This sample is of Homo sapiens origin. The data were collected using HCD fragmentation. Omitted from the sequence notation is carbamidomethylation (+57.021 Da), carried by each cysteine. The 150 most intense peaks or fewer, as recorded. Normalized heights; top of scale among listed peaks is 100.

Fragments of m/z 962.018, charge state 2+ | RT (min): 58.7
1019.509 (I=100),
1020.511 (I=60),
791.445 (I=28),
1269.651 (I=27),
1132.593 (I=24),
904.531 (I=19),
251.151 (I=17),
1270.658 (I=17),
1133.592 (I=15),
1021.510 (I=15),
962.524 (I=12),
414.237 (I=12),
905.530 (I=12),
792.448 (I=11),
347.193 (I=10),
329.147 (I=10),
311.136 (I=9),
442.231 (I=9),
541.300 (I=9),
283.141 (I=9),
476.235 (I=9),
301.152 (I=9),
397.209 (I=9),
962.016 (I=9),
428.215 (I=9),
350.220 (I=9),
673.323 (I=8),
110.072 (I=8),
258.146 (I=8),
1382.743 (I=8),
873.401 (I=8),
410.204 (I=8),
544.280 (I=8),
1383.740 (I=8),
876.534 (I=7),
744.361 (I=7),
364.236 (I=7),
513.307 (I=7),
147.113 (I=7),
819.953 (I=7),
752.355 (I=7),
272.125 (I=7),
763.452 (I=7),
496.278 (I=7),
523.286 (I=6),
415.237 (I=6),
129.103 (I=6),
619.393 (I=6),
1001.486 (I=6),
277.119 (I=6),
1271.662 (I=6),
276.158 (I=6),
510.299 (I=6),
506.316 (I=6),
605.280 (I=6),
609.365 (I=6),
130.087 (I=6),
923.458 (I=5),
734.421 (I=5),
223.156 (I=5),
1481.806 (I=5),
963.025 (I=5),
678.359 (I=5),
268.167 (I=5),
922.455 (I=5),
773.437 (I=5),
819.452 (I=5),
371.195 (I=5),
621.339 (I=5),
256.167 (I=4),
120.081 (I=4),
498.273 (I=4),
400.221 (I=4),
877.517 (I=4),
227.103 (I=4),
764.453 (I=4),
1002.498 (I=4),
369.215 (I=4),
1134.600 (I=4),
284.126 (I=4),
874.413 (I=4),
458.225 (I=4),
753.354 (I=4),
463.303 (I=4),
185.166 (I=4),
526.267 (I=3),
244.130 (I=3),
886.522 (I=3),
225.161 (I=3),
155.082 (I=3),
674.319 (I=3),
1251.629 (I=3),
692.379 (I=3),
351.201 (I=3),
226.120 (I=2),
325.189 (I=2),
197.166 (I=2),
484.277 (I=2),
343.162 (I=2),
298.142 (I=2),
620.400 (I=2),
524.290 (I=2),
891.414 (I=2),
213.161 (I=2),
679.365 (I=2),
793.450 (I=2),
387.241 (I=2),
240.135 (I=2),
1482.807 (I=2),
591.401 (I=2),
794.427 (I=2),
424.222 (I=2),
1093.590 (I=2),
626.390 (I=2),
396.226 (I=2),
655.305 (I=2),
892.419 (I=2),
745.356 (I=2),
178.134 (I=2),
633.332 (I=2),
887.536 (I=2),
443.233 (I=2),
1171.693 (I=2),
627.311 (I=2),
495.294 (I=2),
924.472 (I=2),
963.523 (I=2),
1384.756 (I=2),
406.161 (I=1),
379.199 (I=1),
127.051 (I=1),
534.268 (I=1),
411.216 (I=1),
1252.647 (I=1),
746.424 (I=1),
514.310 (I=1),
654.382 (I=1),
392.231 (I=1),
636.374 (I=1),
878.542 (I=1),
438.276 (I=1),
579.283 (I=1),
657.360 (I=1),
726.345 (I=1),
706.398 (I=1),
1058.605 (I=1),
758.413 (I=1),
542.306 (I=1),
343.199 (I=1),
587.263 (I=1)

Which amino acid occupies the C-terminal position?
Lysine (K).

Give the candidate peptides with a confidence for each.
IGN[Deamidated]GVVIHLPGLFEEAEK
Posterior probability: 99%

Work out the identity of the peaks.
- Imm-H, 110.072
- Imm-F, 120.081
- y1-H2O, 129.103
- y1-NH3, 130.087
- y1, 147.113
- PG internal, 155.082
- VI-CO internal, 185.166
- VI internal, 213.161
- IH-CO internal, 223.156
- IH internal, 251.151
- GVV internal, 256.167
- a3, 258.146
- LPG internal, 268.167
- N[Deamidated]GV internal, 272.125
- y2, 276.158
- FE internal, 277.119
- GN[Deamidated]GV internal, 329.147
- b4, 343.162
- y3, 347.193
- VIH internal, 350.220
- IHL internal, 364.236
- N[Deamidated]GVV internal, 371.195
- FEE internal, 406.161
- a5, 414.237
- PGLF internal, 415.237
- b5-H2O, 424.222
- b5, 442.231
- b5 13C, 443.233
- y4-H2O, 458.225
- VIHL internal, 463.303
- y4, 476.235
- a6, 513.307
- a6 13C, 514.310
- b6-H2O, 523.286
- b6-H2O 13C, 524.290
- b6, 541.300
- b6 13C, 542.306
- PGLFE internal, 544.280
- y5-H2O, 587.263
- y5, 605.280
- a7, 626.390
- b7-H2O, 636.374
- b7, 654.382
- PGLFEE internal, 673.323
- y6, 752.355
- y6 13C, 753.354
- a8, 763.452
- a8 13C, 764.453
- b8-H2O, 773.437
- b8, 791.445
- b8 13C, 792.448
- b8 13C2, 793.450
- y15++, 819.452
- y15++ 13C, 819.953
- a9, 876.534
- b9-H2O, 886.522
- b9, 904.531
- b9 13C, 905.530
- y8, 922.455
- y8 13C, 923.458
- p++, 962.016
- p++ 13C, 962.524
- p++ 13C2, 963.025
- p++ 13C3, 963.523
- y9, 1019.509
- y9 13C, 1020.511
- y9 13C2, 1021.510
- b11, 1058.605
- y10, 1132.593
- y10 13C, 1133.592
- y10 13C2, 1134.600
- b12, 1171.693
- y11, 1269.651
- y11 13C, 1270.658
- y11 13C2, 1271.662
- y12, 1382.743
- y12 13C, 1383.740
- y13, 1481.806
- y13 13C, 1482.807

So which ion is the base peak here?
The identity of the m/z 1019.509 peak is y9: the last 9 residues (PGLFEEAEK), charge 1+.

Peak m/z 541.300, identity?
m/z 541.300: b6, the first 6 residues (IGNGVV), charge 1+.

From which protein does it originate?
Adenylosuccinate synthetase isozyme 2 (ADSS2, P30520), residues 95 to 112; the same sequence is also encoded elsewhere (other genes: 1).